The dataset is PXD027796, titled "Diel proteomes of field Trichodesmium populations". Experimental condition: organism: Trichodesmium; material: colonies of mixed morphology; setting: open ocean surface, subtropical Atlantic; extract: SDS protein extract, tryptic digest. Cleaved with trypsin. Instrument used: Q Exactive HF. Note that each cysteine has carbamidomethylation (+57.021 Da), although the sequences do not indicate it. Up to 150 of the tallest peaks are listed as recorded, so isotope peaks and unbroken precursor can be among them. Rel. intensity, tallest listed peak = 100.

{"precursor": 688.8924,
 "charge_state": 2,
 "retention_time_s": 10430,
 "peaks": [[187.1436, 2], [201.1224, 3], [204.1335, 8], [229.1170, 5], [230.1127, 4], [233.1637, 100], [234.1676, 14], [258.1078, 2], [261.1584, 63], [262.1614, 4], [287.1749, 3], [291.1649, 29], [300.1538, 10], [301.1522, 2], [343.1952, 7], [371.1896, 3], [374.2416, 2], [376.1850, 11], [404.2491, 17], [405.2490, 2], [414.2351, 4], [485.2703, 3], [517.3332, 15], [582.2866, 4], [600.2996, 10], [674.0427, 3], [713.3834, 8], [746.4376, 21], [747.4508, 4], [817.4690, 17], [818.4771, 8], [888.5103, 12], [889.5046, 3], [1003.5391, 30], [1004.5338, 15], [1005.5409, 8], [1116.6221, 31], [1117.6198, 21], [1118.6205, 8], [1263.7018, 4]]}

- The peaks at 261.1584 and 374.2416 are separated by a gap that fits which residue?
  The spacing comes out at 113.0832. That corresponds to leucine or isoleucine (L/I), residue mass 113.0841.

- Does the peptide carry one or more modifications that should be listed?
  Yes. Reportable: deamidation on N4.

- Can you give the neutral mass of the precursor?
  1375.770 Da, the result of (m/z minus 1.00728) times 2.

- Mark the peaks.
  204.1335: y2 +GK, 291.1649: y3 +S, 404.2491: y4 +L, 517.3332: y5 +I, 746.4376: y7 +TQ, 817.4690: y8 +A, 888.5103: y9 +A, 1003.5391: y10 +N[Deamidated], 1116.6221: y11 +L, 261.1584: b2 +IF, 374.2416: b3 +L, 233.1637: a2, 201.1224: LS internal, 229.1170: LN[Deamidated] internal, 230.1127: TQ internal, 258.1078: N[Deamidated]AA internal, 300.1538: LN[Deamidated]A internal, 301.1522: ATQ internal, 343.1952: TQI internal, 371.1896: LN[Deamidated]AA internal, 376.1850: FLN[Deamidated] internal, 414.2351: ATQI internal, 234.1676: a2 isotope, 262.1614: b2 isotope, 405.2490: y4 isotope, 818.4771: y8 isotope, 1004.5338: y10 isotope, 1005.5409: y10 2nd isotope, 1117.6198: y11 isotope, 1118.6205: y11 2nd isotope

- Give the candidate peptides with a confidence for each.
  {"IFLN[Deamidated]AATQILSGK": "99%"}